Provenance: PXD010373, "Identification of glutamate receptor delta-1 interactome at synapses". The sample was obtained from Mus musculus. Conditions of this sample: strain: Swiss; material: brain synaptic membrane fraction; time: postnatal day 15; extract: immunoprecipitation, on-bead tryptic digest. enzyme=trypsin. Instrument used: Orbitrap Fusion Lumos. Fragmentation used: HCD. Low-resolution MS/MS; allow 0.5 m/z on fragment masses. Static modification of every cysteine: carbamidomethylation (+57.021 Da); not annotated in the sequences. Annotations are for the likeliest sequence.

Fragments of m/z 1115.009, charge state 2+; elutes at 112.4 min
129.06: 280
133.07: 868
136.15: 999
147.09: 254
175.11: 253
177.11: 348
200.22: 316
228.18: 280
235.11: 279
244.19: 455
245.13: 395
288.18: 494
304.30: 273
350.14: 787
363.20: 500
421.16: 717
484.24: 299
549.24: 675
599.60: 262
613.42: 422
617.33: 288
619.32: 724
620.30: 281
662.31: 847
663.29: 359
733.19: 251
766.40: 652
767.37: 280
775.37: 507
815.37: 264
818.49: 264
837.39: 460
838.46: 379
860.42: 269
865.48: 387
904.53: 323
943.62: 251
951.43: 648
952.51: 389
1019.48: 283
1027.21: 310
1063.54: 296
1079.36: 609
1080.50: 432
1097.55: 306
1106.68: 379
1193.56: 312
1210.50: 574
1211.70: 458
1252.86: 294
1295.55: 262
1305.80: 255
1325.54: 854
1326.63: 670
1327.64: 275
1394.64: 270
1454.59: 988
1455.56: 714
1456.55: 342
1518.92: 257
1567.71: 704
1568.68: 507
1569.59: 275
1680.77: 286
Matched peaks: 619.32 y5; 766.40 y6 +F; 837.39 y7 +A; 951.43 y8 +N; 1079.36 y9 +Q; 1210.50 y10 +M; 1325.54 y11 +D; 1454.59 y12 +E; 1567.71 y13 +L; 1680.77 y14 +L; 350.14 b3 +ADY; 421.16 b4 +A; 549.24 b5 +Q; 662.31 b6 +L; 775.37 b7 +L; 904.53 b8 +E; 1019.48 b9 +D; 136.15 imm(Y); 620.30 y5+i; 663.29 b6+i; 767.37 y6+i; 952.51 y8+i; 1080.50 y9+i; 1211.70 y10+i; 1326.63 y11+i; 1455.56 y12+i; 1568.68 y13+i
Peptide call: ADYAQLLEDMQNAFRSLED (almost certain)
Molecular formula: C95H145N25O35S
Share of listed intensity explained: 56%
Bonds covered: 12 of 18
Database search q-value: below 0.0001
Protein match: V-type proton ATPase catalytic subunit A (Atp6v1a, P50516)
Residues the ladder does not order: A1-Y3, R15-D19